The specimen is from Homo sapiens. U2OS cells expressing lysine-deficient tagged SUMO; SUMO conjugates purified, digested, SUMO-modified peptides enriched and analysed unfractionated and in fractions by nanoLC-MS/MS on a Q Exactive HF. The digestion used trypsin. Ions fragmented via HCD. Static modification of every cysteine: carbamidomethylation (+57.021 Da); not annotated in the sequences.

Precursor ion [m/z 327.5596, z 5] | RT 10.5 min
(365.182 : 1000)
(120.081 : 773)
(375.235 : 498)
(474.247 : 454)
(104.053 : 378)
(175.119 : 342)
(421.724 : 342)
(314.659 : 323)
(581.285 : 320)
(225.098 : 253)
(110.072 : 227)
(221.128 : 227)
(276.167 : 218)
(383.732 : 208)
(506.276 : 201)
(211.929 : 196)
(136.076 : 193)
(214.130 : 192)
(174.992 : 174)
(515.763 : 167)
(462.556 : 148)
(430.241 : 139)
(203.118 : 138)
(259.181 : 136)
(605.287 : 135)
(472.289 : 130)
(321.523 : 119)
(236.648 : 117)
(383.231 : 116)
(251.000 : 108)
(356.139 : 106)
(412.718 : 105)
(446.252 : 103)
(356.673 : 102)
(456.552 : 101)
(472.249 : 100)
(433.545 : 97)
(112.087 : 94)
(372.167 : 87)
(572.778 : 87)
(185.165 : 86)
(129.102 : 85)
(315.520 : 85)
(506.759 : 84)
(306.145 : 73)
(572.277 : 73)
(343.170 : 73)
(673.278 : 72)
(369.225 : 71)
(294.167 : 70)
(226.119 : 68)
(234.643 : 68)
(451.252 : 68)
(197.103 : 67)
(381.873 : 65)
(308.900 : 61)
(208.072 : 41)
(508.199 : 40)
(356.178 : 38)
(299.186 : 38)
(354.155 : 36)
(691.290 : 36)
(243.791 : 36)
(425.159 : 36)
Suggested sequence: TFSHMSTLTCHRR
Probability: 0.99
Modifications: only the fixed ones
Calculated mass: 1632.7613 Da
Mass error: +0.2 ppm
Precursor neutral mass: 1632.762 Da
Stretches of unproven order: T1-F2, H11-R12
Fragment annotation: 104.053 (Imm-M); 110.072 (Imm-H); 112.087 (Imm-R-NH3); 120.081 (Imm-F); 175.119 (y(1)); 197.103 (int(SH-CO)); 221.128 (a(2)); 225.098 (int(SH)); 234.643 (y(3)²⁺); 243.791 (y(5)³⁺); 294.167 (int(HR)); 306.145 (y(4)-NH3²⁺); 314.659 (y(4)²⁺); 354.155 (int(FSH-H2O)); 356.139 (int(SHM)); 356.178 (y(5)-H2O²⁺); 356.673 (y(5)-NH3²⁺); 365.182 (y(5)²⁺); 372.167 (int(FSH)); 412.718 (y(6)-H2O²⁺); 421.724 (y(6)²⁺); 433.545 (y(10)³⁺); 451.252 (y(3)-NH3); 462.556 (y(11)³⁺); 472.249 (y(7)²⁺); 506.759 (y(8)-H2O²⁺); 515.763 (y(8)²⁺); 572.277 (y(9)-H2O²⁺); 572.778 (y(9)-H2O²⁺ iso1); 581.285 (y(9)²⁺); 673.278 (b(6)-H2O); 691.290 (b(6))